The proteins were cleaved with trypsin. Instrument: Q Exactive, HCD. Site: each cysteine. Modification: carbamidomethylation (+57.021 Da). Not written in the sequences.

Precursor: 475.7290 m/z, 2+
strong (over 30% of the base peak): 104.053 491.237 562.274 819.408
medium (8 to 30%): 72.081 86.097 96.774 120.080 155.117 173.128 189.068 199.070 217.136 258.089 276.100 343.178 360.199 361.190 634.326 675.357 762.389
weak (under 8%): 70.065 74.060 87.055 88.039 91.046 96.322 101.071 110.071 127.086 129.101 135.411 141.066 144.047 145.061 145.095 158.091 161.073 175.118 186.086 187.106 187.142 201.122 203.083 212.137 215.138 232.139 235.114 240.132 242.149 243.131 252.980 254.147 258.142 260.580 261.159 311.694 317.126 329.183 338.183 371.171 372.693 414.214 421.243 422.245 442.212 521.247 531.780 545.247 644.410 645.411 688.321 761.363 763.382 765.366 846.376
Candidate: MGSIAMQGR, 99%
Molecular formula: C37H67N13O12S2
Intensity explained: 74%
Annotation: imm. L/I at 86.10 | imm. Q at 101.07 | imm. M at 104.05 | int(GS) at 145.06 | y1-NH3 at 158.09 | a2 at 161.07 | int(SI-CO) at 173.13 | y1 at 175.12 | int(QG) at 186.09 | b2 at 189.07 | int(SI) at 201.12 | int(AM) at 203.08 | y2 at 232.14 | int(GSI-H2O) at 240.13 | b3-H2O at 258.09 | int(GSI) at 258.14 | b3 at 276.10 | int(MQG) at 317.13 | int(GSIA) at 329.18 | y6^2 at 338.18 | y3 at 360.20 | b4-H2O at 371.17 | y7-H2O^2 at 372.69 | b5-H2O at 442.21 | y4 at 491.24 | y5-NH3 at 545.25 | y5 at 562.27 | y6 at 675.36 | y7 at 762.39 | y8 at 819.41